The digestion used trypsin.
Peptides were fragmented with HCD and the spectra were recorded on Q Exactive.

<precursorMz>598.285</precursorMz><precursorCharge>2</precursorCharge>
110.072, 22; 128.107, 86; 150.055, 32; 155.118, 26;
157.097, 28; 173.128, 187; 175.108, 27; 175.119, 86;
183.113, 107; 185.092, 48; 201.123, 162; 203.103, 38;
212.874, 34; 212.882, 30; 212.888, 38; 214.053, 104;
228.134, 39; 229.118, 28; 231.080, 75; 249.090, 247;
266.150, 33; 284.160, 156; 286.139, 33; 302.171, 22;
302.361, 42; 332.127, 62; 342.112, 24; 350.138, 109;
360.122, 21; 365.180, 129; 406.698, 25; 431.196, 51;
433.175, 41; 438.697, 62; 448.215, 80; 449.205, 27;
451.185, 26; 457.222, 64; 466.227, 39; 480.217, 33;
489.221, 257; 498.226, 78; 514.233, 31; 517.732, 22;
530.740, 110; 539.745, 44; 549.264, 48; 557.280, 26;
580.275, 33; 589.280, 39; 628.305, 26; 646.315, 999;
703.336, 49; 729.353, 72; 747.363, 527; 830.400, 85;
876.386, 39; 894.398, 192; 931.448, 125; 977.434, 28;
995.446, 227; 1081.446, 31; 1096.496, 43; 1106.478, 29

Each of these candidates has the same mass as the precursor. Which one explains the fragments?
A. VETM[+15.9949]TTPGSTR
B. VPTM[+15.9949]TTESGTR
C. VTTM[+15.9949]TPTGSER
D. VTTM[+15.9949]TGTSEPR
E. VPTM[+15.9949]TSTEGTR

Select C (VTTM[+15.9949]TPTGSER). Matching b and y ions: 3 for A, 3 for B, 12 for C, 10 for D and 2 for E.

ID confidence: high
What each peak is: y1 = 175.119, y4 = 448.215, y5 = 549.264, y6 = 646.315, y7 = 747.363, y8 = 894.398, y9 = 995.446, y9²⁺ = 498.226, y10 = 1096.496, b2 = 201.123, b3 = 302.171, b4 = 449.205, y6-H2O = 628.305, y7-H2O = 729.353, y7-H2O²⁺ = 365.180, y8-CH4SO = 830.400, y8-H2O = 876.386, y8-H2O²⁺ = 438.697, y9-CH4SO = 931.448, y9-H2O = 977.434, y9-CH4SO²⁺ = 466.227, y9-H2O²⁺ = 489.221, y10-H2O²⁺ = 539.745, b2-H2O = 183.113, b3-H2O = 284.160, b4-H2O = 431.196, a2 = 173.128, precursor-H2O²⁺ = 589.280, internal TT-CO = 175.108, internal TT-H2O = 185.092, internal TT = 203.103, internal TM[+15.9949]-H2O = 231.080, internal TM[+15.9949] = 249.090, internal TTM[+15.9949]-H2O = 332.127, internal TTM[+15.9949] = 350.138, internal TTM[+15.9949]T = 451.185